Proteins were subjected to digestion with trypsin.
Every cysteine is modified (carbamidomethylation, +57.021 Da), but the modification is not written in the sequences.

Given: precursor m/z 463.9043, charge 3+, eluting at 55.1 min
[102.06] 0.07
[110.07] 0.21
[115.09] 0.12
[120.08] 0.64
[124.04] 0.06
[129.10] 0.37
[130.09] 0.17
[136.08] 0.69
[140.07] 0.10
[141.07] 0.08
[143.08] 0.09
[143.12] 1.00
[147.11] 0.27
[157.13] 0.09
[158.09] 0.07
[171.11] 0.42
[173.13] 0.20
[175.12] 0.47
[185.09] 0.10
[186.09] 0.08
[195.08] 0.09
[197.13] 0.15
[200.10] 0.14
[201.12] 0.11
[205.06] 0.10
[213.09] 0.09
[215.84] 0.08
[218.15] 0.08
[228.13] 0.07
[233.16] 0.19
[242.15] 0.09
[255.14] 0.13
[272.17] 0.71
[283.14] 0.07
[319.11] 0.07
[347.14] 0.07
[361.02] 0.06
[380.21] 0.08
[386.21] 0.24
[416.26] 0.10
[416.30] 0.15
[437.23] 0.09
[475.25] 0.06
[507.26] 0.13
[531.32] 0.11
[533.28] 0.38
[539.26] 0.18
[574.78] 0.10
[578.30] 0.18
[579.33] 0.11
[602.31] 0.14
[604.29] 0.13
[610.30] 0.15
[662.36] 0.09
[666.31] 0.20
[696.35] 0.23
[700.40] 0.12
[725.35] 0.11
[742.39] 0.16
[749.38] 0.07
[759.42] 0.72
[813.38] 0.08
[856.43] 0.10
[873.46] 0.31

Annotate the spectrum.
* 175.12 = y(1)
* 416.30 = y(3)
* 531.32 = y(4)
* 662.36 = y(5)
* 759.42 = y(6)
* 380.21 = y(6)++
* 873.46 = y(7)
* 437.23 = y(7)++
* 539.26 = y(9)++
* 574.78 = y(10)++
* 610.30 = y(11)++
* 171.11 = b(2)
* 242.15 = b(3)
* 158.09 = y(1)-NH3
* 742.39 = y(6)-NH3
* 856.43 = y(7)-NH3
* 507.26 = y(9)-CH4SO++
* 578.30 = y(11)-CH4SO++
* 143.12 = a(2)
* 200.10 = internal-AAG
* 319.11 = internal-GM[+15.9949]N
* 347.14 = internal-AAGM[+15.9949]

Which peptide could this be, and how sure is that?
AVAAGM[+15.9949]NPMDLKR
Estimated confidence: 99%

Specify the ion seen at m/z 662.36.
You are looking at y(5) at m/z 662.36, which corresponds to the last 5 residues (MDLKR), charge 1+.

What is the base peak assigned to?
The annotation at m/z 143.12 is a(2), which stands for the first 2 residues (AV), charge 1+, minus CO.

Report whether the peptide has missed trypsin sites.
The enzyme failed to cut after K12, giving a count of 1.

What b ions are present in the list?
b2 and b3.